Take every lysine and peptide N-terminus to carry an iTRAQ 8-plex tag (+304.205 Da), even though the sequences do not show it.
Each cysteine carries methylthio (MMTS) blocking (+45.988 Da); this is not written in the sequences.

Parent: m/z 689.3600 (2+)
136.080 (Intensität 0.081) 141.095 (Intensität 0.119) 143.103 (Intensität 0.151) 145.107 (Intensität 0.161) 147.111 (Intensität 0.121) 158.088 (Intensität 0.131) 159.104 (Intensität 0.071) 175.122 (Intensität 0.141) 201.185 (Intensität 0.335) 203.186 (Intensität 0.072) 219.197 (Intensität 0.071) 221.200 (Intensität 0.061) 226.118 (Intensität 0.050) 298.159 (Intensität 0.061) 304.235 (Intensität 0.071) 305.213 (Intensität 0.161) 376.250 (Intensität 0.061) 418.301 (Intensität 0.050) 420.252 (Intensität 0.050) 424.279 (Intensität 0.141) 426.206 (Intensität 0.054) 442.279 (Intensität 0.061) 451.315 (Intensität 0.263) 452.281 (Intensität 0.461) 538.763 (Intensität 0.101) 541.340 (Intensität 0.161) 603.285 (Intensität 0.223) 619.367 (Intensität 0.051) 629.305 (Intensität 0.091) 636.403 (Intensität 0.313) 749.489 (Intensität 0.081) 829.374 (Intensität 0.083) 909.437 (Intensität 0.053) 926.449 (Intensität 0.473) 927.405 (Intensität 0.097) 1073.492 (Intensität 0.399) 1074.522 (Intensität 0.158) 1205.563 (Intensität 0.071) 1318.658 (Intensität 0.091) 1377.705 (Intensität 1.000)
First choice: FPAEQYYR, 0.98
Modified residues: only the fixed ones; Elemental formula: C58[13C]7H92N15[15N]O17; Calculated monoisotopic mass: 1376.7032 Da; Share of listed intensity explained: 40%; Backbone bonds with an ion: 4 of 7; Protein's organism: Homo sapiens; Precursor neutral mass: 1376.705 Da; Order not shown by the fragments: A3-E4, Q5-Y7
Explained peaks: 175.122 is y1; 629.305 is y4; 829.374 is y6; 926.449 is y7; 452.281 is b1; 424.279 is a1; 1377.705 is parent; 305.213 is intact tag

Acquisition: The sample analysed here came from Homo sapiens. Recorded for this sample: strain: Calu-3; material: cells. Digestion was done with trypsin. Instrument for these spectra: TripleTOF 5600.